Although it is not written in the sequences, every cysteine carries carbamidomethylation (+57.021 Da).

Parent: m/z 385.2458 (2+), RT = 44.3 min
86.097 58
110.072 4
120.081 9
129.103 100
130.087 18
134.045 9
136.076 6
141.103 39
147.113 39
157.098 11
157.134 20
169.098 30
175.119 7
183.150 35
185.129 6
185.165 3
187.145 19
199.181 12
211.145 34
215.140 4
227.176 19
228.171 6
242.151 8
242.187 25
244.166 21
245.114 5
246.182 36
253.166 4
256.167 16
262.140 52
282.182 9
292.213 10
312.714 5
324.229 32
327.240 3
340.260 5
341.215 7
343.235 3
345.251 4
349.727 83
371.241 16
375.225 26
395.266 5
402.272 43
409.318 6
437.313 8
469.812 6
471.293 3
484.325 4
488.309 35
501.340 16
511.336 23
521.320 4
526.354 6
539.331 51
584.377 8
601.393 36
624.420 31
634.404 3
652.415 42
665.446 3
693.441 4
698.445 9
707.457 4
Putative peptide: APLLLKD 99%
Molecular formula: C36H64N8O10
Theoretical neutral mass: 768.4745 Da
Precursor mass error: +3.3 ppm
Matched intensity: 37%
Backbone bonds with an ion: 6 of 6
Measured neutral mass: 768.477 Da
Order not fixed by the main ion series: none
Peaks accounted for:
349.727 → y6^2
86.097 → Imm-L/I
262.140 → y2
141.103 → a2
601.393 → y5
488.309 → y4
324.229 → int(PLL)
169.098 → b2
375.225 → y3
134.045 → y1
698.445 → y6
282.182 → b3
437.313 → int(PLLL)
341.215 → y6-NH3^2
340.260 → int(LLL)
395.266 → b4
245.114 → y2-NH3
Another precursor seems to contribute: TLRPALVGVVK (3+), giving y1 147.113, b2 215.140, y2 246.182, y3 345.251, b3 371.241, y4 402.272, y5 501.340, b5 539.331, b6 652.415

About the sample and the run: Sample origin: Cricetulus griseus. Sample conditions: strain: CHO-K1GS (non-antibody producing); material: cell pellet; medium: CD FortiCHO with 4 mM L-glutamine; treatment: cycloheximide before harvest; dose: 100 µg/ml for 5 min; time: 96 h (exponential phase). The digestion used trypsin. The measurements used Orbitrap Eclipse as the mass spectrometer and HCD for fragmentation.